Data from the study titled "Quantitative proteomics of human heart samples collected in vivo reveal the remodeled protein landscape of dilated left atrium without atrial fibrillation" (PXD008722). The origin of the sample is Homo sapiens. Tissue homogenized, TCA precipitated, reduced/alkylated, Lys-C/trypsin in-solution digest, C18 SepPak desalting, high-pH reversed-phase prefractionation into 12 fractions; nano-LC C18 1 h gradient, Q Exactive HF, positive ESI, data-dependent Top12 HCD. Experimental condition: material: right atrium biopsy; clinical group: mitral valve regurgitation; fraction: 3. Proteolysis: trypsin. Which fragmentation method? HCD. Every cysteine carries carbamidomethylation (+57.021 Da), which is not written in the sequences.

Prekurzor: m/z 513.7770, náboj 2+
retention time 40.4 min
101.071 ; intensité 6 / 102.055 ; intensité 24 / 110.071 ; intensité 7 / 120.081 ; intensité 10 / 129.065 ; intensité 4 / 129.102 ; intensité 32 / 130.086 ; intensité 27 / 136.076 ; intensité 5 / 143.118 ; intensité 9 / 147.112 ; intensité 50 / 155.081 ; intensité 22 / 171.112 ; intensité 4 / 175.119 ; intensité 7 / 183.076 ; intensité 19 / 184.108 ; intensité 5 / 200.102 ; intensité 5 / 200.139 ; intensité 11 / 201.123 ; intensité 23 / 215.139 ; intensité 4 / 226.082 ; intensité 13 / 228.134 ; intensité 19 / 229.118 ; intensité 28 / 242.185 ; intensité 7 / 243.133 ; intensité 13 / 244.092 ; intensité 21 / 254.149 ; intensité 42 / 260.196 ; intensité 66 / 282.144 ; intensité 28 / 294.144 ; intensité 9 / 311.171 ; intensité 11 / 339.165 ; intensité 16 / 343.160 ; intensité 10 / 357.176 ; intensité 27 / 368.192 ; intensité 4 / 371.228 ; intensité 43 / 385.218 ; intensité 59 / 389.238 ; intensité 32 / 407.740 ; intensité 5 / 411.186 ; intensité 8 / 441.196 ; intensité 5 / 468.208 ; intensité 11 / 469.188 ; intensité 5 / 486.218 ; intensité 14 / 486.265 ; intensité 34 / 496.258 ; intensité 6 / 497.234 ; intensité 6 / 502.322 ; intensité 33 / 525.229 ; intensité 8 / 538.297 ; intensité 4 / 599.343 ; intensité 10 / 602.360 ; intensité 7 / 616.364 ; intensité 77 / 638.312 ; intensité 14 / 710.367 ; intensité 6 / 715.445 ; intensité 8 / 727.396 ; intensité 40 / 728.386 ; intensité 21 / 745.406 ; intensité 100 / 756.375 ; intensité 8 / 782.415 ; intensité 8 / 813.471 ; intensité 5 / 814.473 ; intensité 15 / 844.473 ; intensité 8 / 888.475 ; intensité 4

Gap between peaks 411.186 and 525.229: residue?
Gap: 114.043 | Match: asparagine (N) | Residue mass: 114.043

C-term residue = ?
Lysine, i.e. K.

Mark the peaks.
| m/z | ion |
|---|---|
| 101.07 | imm. Q |
| 102.06 | imm. E |
| 129.10 | y(1)-H2O |
| 130.09 | y(1)-NH3 |
| 143.12 | int. AV-CO |
| 147.11 | y(1) |
| 155.08 | a(2) |
| 171.11 | int. AV |
| 183.08 | b(2) |
| 200.14 | int. NI-CO |
| 201.12 | int. VE-CO |
| 215.14 | int. IE-CO |
| 226.08 | int. EN-H2O |
| 228.13 | int. NI |
| 229.12 | int. VE |
| 242.19 | y(2)-H2O |
| 243.13 | int. IE |
| 244.09 | int. EN |
| 254.15 | a(3) |
| 260.20 | y(2) |
| 282.14 | b(3) |
| 339.17 | int. ENI-H2O |
| 343.16 | int. VEN |
| 357.18 | int. ENI |
| 371.23 | y(3)-H2O |
| 389.24 | y(3) |
| 411.19 | b(4) |
| 486.22 | int. ENIE |
| 497.23 | a(5) |
| 502.32 | y(4) |
| 525.23 | b(5) |
| 599.34 | y(5)-NH3 |
| 616.36 | y(5) |
| 638.31 | b(6) |
| 727.40 | y(6)-H2O |
| 728.39 | y(6)-NH3 |
| 745.41 | y(6) |
| 844.47 | y(7) |

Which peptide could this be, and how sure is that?
[Gln->pyro-Glu]-QAVENIELK (almost certain)